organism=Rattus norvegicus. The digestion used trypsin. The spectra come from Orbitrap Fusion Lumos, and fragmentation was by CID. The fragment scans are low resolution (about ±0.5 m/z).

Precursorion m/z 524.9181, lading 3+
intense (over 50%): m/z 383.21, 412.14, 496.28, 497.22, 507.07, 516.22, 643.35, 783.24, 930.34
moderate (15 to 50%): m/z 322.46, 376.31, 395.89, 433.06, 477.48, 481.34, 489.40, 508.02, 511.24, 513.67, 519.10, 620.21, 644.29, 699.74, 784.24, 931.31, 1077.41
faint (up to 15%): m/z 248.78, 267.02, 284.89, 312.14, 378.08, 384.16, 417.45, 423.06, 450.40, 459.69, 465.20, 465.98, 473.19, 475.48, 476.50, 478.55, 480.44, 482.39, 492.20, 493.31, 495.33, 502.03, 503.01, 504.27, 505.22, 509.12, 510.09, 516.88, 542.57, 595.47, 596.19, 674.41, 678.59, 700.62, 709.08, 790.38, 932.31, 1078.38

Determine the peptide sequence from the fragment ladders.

The precursor appears at m/z 524.9181 with charge 3+; its neutral mass is 1571.732 Da.

Series: y; read from: C-terminus; start: water plus a proton (19.018):
y2 312.14: +293.12 = a gap that could be H + R
y3 383.21: +71.07 = A
y4 496.28: +113.07 = L/I
y5 643.35: +147.07 = F
y6 790.38: +147.03 = F
From the final y ion to the full peptide (MH+): 782.36 = a gap, left open

b ions, from the N-terminus, starting at a proton (1.007):
b2 505.22: +504.21 = a gap that could be C(+57.02) + D, or F + Q, or M(+15.99) + Q, after taking off the terminal +229.16
b3 620.21: +114.99 = D
b4 783.24: +163.03 = Y
b5 930.34: +147.10 = F
b6 1077.41: +147.07 = F

These steps get as far as {504.21}DYFFLA{293.12}, leaving the gaps open. L stands for leucine or isoleucine, which have the same mass.

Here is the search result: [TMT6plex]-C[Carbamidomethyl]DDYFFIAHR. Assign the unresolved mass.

504.21 Da is [TMT6plex]-C[Carbamidomethyl]D, whose residues add up to 504.221.
293.12 Da is HR, whose residues add up to 293.160.
Whole peptide: calculated 1571.739 Da, measured 1571.732.

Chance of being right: 99%
Matched peaks:
312.14 → y2+
383.21 → y3+
496.28 → y4+
248.78 → y4++
643.35 → y5+
322.46 → y5++
790.38 → y6+
395.89 → y6++
477.48 → y7++
505.22 → b2+
620.21 → b3+
783.24 → b4+
930.34 → b5+
1077.41 → b6+
596.19 → b7++
699.74 → b9++
519.10 → p-H2O+++
384.16 → y3+ iso1
644.29 → y5+ iso1
784.24 → b4+ iso1
931.31 → b5+ iso1
1078.38 → b6+ iso1